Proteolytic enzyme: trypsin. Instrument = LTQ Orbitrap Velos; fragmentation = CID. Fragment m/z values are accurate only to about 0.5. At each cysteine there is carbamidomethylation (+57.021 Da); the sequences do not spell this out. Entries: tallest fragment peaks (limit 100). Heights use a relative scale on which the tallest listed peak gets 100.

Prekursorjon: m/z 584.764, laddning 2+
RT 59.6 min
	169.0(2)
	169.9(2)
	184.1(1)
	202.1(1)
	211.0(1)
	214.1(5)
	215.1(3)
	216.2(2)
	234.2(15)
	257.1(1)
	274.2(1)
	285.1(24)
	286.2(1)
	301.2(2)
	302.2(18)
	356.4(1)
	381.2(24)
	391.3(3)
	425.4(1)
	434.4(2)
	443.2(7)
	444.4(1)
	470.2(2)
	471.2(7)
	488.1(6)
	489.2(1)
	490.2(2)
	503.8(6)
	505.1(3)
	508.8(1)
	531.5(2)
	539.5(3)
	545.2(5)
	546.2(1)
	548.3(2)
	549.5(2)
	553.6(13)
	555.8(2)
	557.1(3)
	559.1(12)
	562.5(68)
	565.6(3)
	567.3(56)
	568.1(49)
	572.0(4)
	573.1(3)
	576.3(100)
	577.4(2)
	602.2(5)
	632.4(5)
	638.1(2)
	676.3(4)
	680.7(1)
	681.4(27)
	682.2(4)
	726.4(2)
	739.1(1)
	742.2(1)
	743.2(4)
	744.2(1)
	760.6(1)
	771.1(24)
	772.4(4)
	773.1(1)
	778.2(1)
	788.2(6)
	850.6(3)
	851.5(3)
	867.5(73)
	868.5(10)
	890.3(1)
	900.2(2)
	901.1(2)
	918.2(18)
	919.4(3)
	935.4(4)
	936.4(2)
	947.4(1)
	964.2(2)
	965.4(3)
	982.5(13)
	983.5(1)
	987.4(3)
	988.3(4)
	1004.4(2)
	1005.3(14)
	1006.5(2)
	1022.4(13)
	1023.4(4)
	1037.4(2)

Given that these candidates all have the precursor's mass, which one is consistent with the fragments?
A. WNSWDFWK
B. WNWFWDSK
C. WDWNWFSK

C. The b and y ion matches total 6 for A, 8 for B and 13 for C.

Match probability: 99%
Fragment ions: y2 at 234.2, b2-NH3 at 285.1, b2 at 302.2, y3 at 381.2, b3 at 488.1, b3 iso1 at 489.2, y4 at 567.3, b4 at 602.2, y5 at 681.4, y5 iso1 at 682.2, b5-NH3 at 771.1, b5 at 788.2, y6 at 867.5, y6 iso1 at 868.5, b6-NH3 at 918.2, b6-NH3 iso1 at 919.4, b6 at 935.4, b6 iso1 at 936.4, y7-NH3 at 965.4, y7 at 982.5, y7 iso1 at 983.5, b7-H2O at 1004.4, b7-NH3 at 1005.3, b7-NH3 iso1 at 1006.5, b7 at 1022.4, b7 iso1 at 1023.4